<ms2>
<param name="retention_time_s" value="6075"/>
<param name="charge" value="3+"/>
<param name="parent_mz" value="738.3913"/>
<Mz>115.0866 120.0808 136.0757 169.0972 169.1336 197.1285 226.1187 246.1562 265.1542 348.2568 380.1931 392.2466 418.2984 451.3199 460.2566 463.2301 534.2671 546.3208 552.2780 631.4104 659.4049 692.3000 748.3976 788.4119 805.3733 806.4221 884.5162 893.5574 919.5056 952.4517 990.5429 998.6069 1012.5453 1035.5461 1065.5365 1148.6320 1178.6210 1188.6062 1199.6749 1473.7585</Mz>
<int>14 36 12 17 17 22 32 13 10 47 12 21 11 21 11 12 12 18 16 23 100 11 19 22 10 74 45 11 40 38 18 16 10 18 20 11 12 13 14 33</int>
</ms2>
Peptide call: [+304.2071]-LM[+15.9949]GDLGQLIFLEW[+15.9949]DAR
Probability: 40%
Other contenders: nothing close
Precursor neutral mass: 2212.152 Da
Peaks accounted for: imm F 120.08, y2 246.16, b1 418.30, y5 692.30, y7 952.45, b7 1035.55, y8 1065.54, b8 1148.63, y9 1178.62

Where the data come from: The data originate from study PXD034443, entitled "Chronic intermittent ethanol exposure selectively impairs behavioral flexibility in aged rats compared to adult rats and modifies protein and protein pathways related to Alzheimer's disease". Sample from Rattus norvegicus. Sample details: material: hippocampus; time: aged (70 weeks old at start); tmt mix: ethanol gavage and water gavage rats; fraction: 7. The digest was prepared with trypsin. MS/MS acquired on Q Exactive HF.